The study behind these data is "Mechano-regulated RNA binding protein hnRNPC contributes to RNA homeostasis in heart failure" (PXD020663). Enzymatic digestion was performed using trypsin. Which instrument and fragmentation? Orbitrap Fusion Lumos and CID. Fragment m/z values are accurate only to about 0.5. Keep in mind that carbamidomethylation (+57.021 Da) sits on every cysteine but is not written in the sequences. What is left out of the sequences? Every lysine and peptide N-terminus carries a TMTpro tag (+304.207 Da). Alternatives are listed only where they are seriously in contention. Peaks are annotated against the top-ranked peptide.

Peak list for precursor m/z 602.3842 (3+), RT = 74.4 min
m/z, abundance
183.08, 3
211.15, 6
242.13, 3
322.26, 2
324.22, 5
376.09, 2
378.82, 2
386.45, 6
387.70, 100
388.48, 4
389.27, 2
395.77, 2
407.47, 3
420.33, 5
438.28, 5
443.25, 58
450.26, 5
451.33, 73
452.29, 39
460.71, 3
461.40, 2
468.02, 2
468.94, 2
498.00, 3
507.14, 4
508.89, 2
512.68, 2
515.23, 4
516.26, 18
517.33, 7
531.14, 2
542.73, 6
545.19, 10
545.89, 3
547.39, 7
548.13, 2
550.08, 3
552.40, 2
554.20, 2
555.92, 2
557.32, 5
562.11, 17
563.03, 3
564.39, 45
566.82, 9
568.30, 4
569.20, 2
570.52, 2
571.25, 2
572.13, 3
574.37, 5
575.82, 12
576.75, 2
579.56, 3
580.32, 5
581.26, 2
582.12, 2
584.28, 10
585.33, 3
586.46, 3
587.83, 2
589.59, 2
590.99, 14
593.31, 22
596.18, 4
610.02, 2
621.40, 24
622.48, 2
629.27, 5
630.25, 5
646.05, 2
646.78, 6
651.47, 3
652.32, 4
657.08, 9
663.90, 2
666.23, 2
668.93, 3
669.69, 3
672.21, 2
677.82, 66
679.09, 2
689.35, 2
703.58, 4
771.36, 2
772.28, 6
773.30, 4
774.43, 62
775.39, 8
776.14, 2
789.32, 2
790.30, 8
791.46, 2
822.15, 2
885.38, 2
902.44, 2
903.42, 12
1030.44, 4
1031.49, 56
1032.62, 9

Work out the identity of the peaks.
y1: 451.33
y2: 564.39
y4: 774.43
y4++: 387.70
y5: 902.44
y8++: 580.32
b5: 790.30
b6: 903.42
b7: 1031.49
b7++: 516.26
b9++: 621.40
b10++: 677.82
b6-H2O++: 443.25
y4 isotope: 775.39
b5 isotope: 791.46
b7 isotope: 1032.62

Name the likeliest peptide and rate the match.
VIEGSLQPIIK
ID confidence: almost certain

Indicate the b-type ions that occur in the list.
b5, b6, b7, b9 and b10.

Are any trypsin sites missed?
No missed sites.

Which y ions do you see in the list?
y1, y2, y4, y5 and y8.